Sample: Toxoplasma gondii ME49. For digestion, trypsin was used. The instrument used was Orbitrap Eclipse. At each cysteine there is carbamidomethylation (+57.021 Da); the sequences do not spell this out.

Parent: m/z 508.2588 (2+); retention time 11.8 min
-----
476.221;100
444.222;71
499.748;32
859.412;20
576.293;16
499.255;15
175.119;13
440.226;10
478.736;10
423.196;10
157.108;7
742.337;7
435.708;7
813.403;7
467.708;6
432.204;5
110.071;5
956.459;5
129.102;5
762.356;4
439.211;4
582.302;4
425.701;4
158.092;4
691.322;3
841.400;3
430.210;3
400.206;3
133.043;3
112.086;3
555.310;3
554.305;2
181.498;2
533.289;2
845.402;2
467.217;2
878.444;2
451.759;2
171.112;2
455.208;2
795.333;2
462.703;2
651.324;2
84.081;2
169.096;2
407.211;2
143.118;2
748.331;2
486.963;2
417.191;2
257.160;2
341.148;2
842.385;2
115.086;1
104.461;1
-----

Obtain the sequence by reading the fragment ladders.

The precursor's neutral mass is 1014.503 Da, given m/z 508.2588 and charge 2+.

y series (read from the C-terminus; start 19.018, water plus a proton):
y1 175.119: +156.101 = R
y(n) 576.293: +401.174 = an unresolved gap
y(n) 691.322: +115.029 = D
y(n) 762.356: +71.034 = A
y(n) 859.412: +97.056 = P
From the last y ion up to MH+: 156.10 = R

The b series goes from the N-terminus, and its starting value is a proton (1.007):
b(n) 440.226: +439.219 = an unresolved gap
b(n) 582.302: +142.076 = maybe A + A
b(n) 742.337: +160.035 = C(+57.02)
b(n) 841.400: +99.063 = V
Difference between MH+ less water and the last b ion: 156.10 = R

These singly charged ions give only part of the sequence: RPAD<gap 142.076>CVR.

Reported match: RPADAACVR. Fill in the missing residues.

142.076: AA, 142.074 by calculation
Calculated mass 1014.503 Da; observed 1014.503 Da.

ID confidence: 99%
Assignments: {"112.09": "immonium R-NH3", "133.04": "immonium C(cam)", "157.11": "y(1)-H2O", "158.09": "y(1)-NH3", "175.12": "y(1)", "257.16": "y(2)-NH3", "417.19": "y(3)-NH3", "423.20": "b(4)-NH3", "430.21": "y(8)^2", "440.23": "b(4)", "499.26": "precursor-H2O^2", "499.75": "precursor-NH3^2", "554.31": "a(6)", "576.29": "y(5)", "582.30": "b(6)", "691.32": "y(6)", "742.34": "b(7)", "762.36": "y(7)", "813.40": "a(8)", "841.40": "b(8)", "842.39": "y(8)-NH3", "859.41": "y(8)"}